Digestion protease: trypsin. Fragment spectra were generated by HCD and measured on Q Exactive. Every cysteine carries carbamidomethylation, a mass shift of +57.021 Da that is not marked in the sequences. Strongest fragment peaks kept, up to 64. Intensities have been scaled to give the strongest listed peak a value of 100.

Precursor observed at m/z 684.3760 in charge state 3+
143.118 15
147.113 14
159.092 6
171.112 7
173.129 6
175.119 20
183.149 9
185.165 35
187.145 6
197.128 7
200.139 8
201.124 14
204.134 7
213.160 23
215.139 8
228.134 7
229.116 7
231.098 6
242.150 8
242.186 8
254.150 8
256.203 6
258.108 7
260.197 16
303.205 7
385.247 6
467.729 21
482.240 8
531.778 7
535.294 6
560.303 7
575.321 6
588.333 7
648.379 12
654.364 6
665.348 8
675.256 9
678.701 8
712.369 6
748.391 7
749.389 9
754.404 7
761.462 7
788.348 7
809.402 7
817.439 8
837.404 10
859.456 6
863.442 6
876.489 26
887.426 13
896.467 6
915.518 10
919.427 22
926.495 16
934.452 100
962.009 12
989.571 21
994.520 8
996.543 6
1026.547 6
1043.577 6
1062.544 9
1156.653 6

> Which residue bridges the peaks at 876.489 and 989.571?
Observed difference: 113.082. Matching residue: leucine or isoleucine (L/I). Residue mass: 113.084.

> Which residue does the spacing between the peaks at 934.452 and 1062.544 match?
The spacing comes out at 128.092. That corresponds to lysine (K), residue mass 128.095.

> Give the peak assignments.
{"y1": 147.113, "b2": 200.139, "internal LD-28": 201.124, "internal LD": 229.116, "y2-18": 242.186, "y2": 260.197, "y8^2": 467.729, "y9^2": 531.778, "b5": 535.294, "b6": 648.379, "y5": 665.348, "prec-17^3": 678.701, "b14-18^2": 749.389, "b7": 761.462, "y7": 837.404, "b8-17": 859.456, "b8": 876.489, "b16^2": 896.467, "y16^2": 926.495, "y8": 934.452, "y17^2": 962.009, "b9": 989.571, "y9": 1062.544}

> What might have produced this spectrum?
KAYTALLDLKPGDEFEIK (confident)